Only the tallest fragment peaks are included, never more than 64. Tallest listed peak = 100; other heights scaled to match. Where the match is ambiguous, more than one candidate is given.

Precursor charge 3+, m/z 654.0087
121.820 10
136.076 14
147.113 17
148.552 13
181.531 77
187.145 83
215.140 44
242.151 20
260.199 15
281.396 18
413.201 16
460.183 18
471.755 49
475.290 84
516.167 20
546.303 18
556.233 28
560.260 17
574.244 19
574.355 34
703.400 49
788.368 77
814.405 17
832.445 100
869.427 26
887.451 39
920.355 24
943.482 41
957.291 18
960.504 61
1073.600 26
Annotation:
147.11,y(1) +K
260.20,y(2) +L
475.29,y(4) +SQ
574.36,y(5) +V
703.40,y(6) +E
832.45,y(7) +E
960.50,y(8) +Q
1073.60,y(9) +L
215.14,b(2) +TL
560.26,b(5) +EES
788.37,b(7) +LD
887.45,b(8) +V
943.48,y(8)-NH3
471.76,y(8)-H2O²⁺
869.43,b(8)-H2O
187.15,a(2)
242.15,internal LQ
Peptide candidates: {"TLEESLDVLQEEVSQLK": 0.99}
PTMs: none
Chemical formula: C84H142N20O33
Error: -0.3 ppm
Intensity explained: 72%
Backbone bonds with an ion: 11 of 16
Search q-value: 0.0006
Precursor neutral mass: 1959.004 Da

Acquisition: Sampled organism(s): Lepeophtheirus salmonis. The sample: material: cement (egg string material); time: adult female; extract: SDS-PAGE gel band at 100 kDa. Protease: trypsin. Instrument: Orbitrap Eclipse (fragmentation by HCD).